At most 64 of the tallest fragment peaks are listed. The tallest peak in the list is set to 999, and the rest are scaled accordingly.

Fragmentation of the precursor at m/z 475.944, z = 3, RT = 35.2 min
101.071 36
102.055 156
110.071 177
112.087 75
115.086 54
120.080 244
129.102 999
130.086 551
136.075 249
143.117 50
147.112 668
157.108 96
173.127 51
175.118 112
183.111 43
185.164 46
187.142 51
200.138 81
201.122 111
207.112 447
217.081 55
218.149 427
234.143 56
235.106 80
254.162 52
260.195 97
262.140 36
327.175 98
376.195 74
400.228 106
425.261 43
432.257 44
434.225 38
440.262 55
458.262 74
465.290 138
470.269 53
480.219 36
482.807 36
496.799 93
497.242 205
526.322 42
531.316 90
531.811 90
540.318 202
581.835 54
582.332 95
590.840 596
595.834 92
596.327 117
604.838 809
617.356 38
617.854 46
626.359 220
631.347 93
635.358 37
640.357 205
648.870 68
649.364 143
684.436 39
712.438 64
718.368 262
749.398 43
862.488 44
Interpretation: RPQDRILLSEAK
Conf.: 99%
Mods: none | Molecular formula: C61H108N20O19 | Monoisotopic mass: 1424.8100 Da | Share of listed intensity explained: 62% | Bonds covered: 9 of 11 | Neutral mass: 1424.810 Da
Peaks accounted for: 101.071 [immonium Q] | 102.055 [immonium E] | 112.087 [immonium R-NH3] | 129.102 [y1-H2O] | 130.086 [y1-NH3] | 147.112 [y1] | 200.138 [y2-H2O] | 201.122 [y2-NH3] | 217.081 [internal SE] | 218.149 [y2] | 254.162 [b2] | 327.175 [b5++] | 434.225 [y4] | 440.262 [b7++] | 465.290 [y8++] | 470.269 [p-NH3+++] | 480.219 [b4-NH3] | 496.799 [b8++] | 497.242 [b4] | 531.316 [b9-H2O++] | 531.811 [b9-NH3++] | 540.318 [b9++] | 595.834 [b10-H2O++] | 596.327 [b10-NH3++] | 604.838 [b10++] | 626.359 [y11-H2O++] | 631.347 [b11-H2O++] | 635.358 [y11++] | 640.357 [b11++] | 749.398 [b6-NH3] | 862.488 [b7-NH3]

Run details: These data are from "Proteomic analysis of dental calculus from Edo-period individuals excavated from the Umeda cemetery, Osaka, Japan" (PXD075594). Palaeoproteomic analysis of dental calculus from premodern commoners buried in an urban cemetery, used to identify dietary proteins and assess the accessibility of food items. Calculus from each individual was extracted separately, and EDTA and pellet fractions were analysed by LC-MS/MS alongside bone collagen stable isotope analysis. Sample details: organism: Homo sapiens; material: dental calculus (archaeological). Digestion: trypsin. Instrument: Q Exactive Plus, HCD.